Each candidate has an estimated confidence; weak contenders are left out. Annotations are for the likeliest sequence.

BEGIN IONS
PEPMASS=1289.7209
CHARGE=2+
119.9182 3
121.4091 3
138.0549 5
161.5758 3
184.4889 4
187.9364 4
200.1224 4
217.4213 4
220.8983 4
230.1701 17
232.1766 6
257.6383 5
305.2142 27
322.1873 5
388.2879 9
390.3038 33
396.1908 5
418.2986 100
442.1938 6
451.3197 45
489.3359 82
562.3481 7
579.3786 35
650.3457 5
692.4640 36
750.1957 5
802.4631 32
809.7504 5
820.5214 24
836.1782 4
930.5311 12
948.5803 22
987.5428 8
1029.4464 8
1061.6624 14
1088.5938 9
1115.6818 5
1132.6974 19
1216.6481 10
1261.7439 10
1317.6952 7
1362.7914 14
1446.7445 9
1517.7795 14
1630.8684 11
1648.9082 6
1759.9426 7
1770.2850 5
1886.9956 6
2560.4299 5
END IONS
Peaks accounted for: y1 +K[TMTpro] (451.3197); y2 +Q (579.3786); y3 +L (692.4640); y4 +Q (820.5214); y5 +Q (948.5803); y6 +L (1061.6624); y7 +A (1132.6974); y8 +E (1261.7439); y9 +T (1362.7914); y12 +GTQ (1648.9082); b1 +[TMTpro]-I (418.2986); b2 +A (489.3359); b5 +PTD (802.4631); b6 +Q (930.5311); b7 +G (987.5428); b8 +T (1088.5938); b9 +Q (1216.6481); b10 +T (1317.6952); b11 +E (1446.7445); b12 +A (1517.7795); b13 +L (1630.8684); b15 +QQ (1886.9956); y2-NH3 (562.3481); y7-NH3 (1115.6818); y13-NH3 (1759.9426); a1 (390.3038); int. PTDQ (442.1938); tag ion (305.2142)
Candidate: [TMTpro]-IAPTDQGTQTEALQQLQK[TMTpro] (confidence 99%)
Chemical formula: C99[13C]14H190N26[15N]4O37; Calculated monoisotopic mass: 2577.4259 Da; Precursor error: +0.5 ppm; Explained intensity: 84%; Cleavage: one end was not made by the enzyme; Order not shown by the fragments: P3-D5

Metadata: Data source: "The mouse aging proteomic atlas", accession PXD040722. Sample organism: Mus musculus. Sample conditions: strain: C57BL/6J; genotype: wild type; mixed in run: ages 6, 15, 24 and 30 months. Digestion enzyme: trypsin. Instrument | Orbitrap Fusion Lumos.